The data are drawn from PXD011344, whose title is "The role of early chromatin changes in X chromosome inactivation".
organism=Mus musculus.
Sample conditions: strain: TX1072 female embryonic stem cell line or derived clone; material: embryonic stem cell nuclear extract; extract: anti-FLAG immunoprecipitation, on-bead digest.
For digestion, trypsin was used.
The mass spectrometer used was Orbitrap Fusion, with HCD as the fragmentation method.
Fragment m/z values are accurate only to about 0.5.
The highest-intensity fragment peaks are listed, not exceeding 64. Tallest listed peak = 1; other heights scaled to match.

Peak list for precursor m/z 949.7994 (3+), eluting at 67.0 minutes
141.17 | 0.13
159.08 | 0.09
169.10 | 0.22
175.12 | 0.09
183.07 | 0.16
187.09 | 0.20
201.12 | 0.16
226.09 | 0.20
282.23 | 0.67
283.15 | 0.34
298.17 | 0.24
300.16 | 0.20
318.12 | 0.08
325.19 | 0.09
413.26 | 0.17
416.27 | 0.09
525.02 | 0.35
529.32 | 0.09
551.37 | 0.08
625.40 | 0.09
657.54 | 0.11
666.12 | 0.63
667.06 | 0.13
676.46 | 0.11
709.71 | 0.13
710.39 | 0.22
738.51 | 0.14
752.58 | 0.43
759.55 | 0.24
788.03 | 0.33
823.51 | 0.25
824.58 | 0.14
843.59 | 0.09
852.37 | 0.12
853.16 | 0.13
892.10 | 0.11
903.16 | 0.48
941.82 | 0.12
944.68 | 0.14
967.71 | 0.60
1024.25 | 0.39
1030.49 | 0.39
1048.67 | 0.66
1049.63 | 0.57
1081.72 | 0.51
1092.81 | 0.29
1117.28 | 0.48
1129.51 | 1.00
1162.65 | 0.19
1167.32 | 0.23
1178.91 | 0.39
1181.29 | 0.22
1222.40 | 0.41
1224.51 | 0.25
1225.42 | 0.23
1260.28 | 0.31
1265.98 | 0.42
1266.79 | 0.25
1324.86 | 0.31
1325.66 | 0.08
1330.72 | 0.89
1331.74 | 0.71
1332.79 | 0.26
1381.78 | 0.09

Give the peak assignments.
a2 = 159.08, b2-18 = 169.10, y1 = 175.12, b2 = 187.09, b3-18 = 300.16, b3 = 318.12, y3 = 416.27, y8^2+ = 525.02, y4 = 529.32, y11^2+ = 666.12, y5 = 676.46, b14^2+ = 709.71, b15^2+ = 759.55, y6 = 823.51, y6 isotope = 824.58, b17^2+ = 843.59, y16^2+ = 941.82, y8-18 = 1030.49, y8 = 1048.67, y19^2+ = 1092.81, y9 = 1162.65, y21^2+ = 1178.91, y22^2+ = 1222.40, y23^2+ = 1265.98, y11 = 1330.72, y11 isotope = 1331.74

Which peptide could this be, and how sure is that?
1. GEMSSGDSNTRAPQVPANPQFFLIQR	99%